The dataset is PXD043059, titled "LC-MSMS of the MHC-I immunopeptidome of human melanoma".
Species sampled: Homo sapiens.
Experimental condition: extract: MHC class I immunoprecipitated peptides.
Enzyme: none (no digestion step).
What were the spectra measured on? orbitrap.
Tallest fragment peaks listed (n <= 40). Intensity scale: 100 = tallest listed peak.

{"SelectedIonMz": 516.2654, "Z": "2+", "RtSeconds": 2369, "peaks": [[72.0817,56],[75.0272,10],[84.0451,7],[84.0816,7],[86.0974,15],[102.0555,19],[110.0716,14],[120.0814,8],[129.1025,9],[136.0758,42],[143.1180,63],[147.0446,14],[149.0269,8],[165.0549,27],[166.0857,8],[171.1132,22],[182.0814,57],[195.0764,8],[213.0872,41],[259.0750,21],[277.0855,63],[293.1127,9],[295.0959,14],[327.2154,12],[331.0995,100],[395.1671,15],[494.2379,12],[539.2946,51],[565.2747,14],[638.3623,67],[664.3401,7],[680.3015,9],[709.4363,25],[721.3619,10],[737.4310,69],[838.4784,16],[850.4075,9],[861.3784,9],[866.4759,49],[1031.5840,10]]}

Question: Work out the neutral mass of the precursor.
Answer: Subtract 1.00728 from the m/z and multiply the result by 2: 1030.516 Da.

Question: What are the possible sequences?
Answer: VARPDVVEM(ox)
Certainty: 99%
Not ruled out: none close

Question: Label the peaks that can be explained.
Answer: 72.0817 [V immonium] | 84.0451 [E-H2O immonium] | 102.0555 [E immonium] | 143.1180 [a2] | 171.1132 [b2] | 213.0872 [internal PD] | 277.0855 [y2-H2O] | 295.0959 [y2] | 327.2154 [b3] | 539.2946 [b5] | 638.3623 [b6] | 709.4363 [a7] | 737.4310 [b7] | 838.4784 [a8] | 866.4759 [b8]